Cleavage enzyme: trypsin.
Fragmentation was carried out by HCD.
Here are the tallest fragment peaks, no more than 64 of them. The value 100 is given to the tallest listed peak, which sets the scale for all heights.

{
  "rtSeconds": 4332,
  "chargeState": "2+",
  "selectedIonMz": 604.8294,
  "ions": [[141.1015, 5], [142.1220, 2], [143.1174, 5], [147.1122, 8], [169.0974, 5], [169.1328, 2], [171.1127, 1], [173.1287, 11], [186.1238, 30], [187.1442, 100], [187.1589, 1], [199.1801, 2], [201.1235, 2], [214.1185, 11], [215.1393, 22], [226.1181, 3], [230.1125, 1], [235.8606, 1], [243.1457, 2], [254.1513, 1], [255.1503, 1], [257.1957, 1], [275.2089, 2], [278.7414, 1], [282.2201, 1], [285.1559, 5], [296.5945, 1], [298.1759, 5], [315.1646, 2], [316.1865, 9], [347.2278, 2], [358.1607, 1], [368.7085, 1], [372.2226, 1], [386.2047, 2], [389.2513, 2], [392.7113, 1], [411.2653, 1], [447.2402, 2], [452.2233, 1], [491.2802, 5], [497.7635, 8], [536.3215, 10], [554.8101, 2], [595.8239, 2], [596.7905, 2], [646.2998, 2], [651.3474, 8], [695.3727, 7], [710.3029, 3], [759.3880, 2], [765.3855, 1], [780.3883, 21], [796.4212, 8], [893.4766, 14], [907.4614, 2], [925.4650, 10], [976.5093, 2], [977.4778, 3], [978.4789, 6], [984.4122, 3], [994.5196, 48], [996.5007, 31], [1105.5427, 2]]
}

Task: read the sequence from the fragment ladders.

Since the precursor at m/z 604.8294 has charge 2+, its neutral mass is 1207.644 Da.

y series, C-terminal end first, starting from the mass of water plus a proton (19.018):
y1 147.1122: +128.0944 = K
y2 275.2089: +128.0967 = K
y3 389.2513: +114.0424 = N
y4 536.3215: +147.0702 = F
y5 651.3474: +115.0259 = D
y6 780.3883: +129.0409 = E
y7 893.4766: +113.0883 = L/I
y8 994.5196: +101.0430 = T
Difference between MH+ and the last y ion: 214.13 = tentatively L/I + T, order unknown

The b ladder begins at 1.007 (a proton) and is read from the N-terminus:
b2 215.1393: +214.1320 = tentatively L/I + T, order unknown
b3 316.1865: +101.0472 = T

Together the steps give <gap 214.1320>TLEDFNKK, with each open stretch written as its mass. Any L could be I.

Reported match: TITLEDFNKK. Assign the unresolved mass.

The gap of 214.1320 is TI, calculated 214.132.
Peptide mass: 1207.645 Da (calculated).

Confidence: 99%
Fragment matches: 147.11 (y1 +K); 275.21 (y2 +K); 389.25 (y3 +N); 536.32 (y4 +F); 651.35 (y5 +D); 780.39 (y6 +E); 893.48 (y7 +L); 447.24 (y7++); 994.52 (y8 +T); 497.76 (y8++); 215.14 (b2 +TI); 316.19 (b3 +T); 257.20 (y2-H2O); 372.22 (y3-NH3); 976.51 (y8-H2O); 298.18 (b3-H2O); 411.27 (b4-H2O); 187.14 (a2); 595.82 (precursor-H2O++); 243.15 (int. NK); 358.16 (int. LED)
Another precursor seems to contribute: NVAETGFGSSLK [z=2] - 214.12 (b2); 285.16 (b3); 347.23 (y3); 491.28 (y5); 695.37 (y7); 796.42 (y8); 925.47 (y9); 996.50 (y10)